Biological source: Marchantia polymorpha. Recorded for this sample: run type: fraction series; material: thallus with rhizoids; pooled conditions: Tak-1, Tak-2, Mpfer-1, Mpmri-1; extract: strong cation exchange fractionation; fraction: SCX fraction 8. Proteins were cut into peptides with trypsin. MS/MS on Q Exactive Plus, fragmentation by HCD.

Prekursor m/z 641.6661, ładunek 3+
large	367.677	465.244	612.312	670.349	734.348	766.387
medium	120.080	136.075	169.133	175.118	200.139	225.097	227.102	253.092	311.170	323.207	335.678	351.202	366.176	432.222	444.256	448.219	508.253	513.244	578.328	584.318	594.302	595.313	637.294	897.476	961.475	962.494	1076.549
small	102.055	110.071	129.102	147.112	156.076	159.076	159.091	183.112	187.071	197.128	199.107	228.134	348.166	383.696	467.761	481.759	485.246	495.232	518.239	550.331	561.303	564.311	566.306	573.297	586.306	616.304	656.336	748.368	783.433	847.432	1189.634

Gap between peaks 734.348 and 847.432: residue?
It works out to 113.084, which fits leucine or isoleucine (L/I) (residue mass 113.084).

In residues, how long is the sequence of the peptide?
Residue count: 17.

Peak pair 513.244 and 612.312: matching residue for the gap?
The observed gap, 99.068, agrees with the residue mass of valine (V), 99.068.

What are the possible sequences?
N[Deamidated]HLFVPGPVNIPESVM[Oxidation]R
Reliability: 99%

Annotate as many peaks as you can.
102.055 = imm(E), 110.071 = imm(H), 120.080 = imm(F), 169.133 = int. VP-CO, 175.118 = y1, 197.128 = int. VP, 199.107 = int. PE-CO, 200.139 = int. NI-CO, 225.097 = a2, 227.102 = int. PE, 228.134 = int. NI, 253.092 = b2, 311.170 = int. PVN, 335.678 = y6-CH4SO^2, 348.166 = b3-H2O, 351.202 = int. VPGP, 366.176 = b3, 367.677 = y6^2, 383.696 = b7^2, 432.222 = b8^2, 444.256 = y4-CH4SO, 465.244 = int. PGPVN, 481.759 = b9^2, 485.246 = a4, 495.232 = b4-H2O, 508.253 = y4, 513.244 = b4, 573.297 = y5-CH4SO, 578.328 = int. PGPVNI, 584.318 = a5, 594.302 = b5-H2O, 612.312 = b5, 637.294 = y5, 656.336 = y12^2, 670.349 = y6-CH4SO, 734.348 = y6, 748.368 = b7-H2O, 766.387 = b7, 783.433 = y7-CH4SO, 847.432 = y7, 897.476 = y8-CH4SO, 961.475 = y8, 1076.549 = b10, 1189.634 = b11

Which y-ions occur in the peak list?
y1, y4, y5, y6, y7, y8 and y12.

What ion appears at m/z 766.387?
The ion at m/z 766.387 is b7, corresponding to the first 7 residues (NHLFVPG), charge 1+.

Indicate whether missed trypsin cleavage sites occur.
No missed sites.

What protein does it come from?
alanine--glyoxylate transaminase (Mp_1g21010, A0AAF6ASH8), residues 11 to 27 (not unique: other genes encoding it, 1).